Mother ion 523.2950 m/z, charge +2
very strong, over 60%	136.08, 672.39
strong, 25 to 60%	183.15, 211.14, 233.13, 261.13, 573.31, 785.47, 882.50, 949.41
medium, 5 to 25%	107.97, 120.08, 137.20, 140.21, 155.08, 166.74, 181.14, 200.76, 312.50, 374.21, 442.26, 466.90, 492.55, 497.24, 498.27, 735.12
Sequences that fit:
  YPIVGYTAR[+6.0201], high, 99%
Calculated monoisotopic mass: 1044.5700 Da; Error: +5.2 ppm; Matched intensity: 67%; Source protein: Neudesin (NENF, Q9UMX5); Taxon: Homo sapiens; Neutral mass: 1044.575 Da
Ions assigned: 136.08 Y immonium, 181.14 y1+, 183.15 int PI-CO, 211.14 int PI, 233.13 a2+, 261.13 b2+, 374.21 b3+, 498.27 y4-H2O+, 573.31 y5+, 672.39 y6+, 785.47 y7+

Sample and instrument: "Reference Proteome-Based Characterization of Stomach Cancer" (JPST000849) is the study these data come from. Species of origin: Homo sapiens. Sample conditions: strain: MKN-45; material: cells; health: stomach cancer; fraction: fraction 7. The peptides come from proteins digested with trypsin. The measurements used Q Exactive as the mass spectrometer and HCD for fragmentation.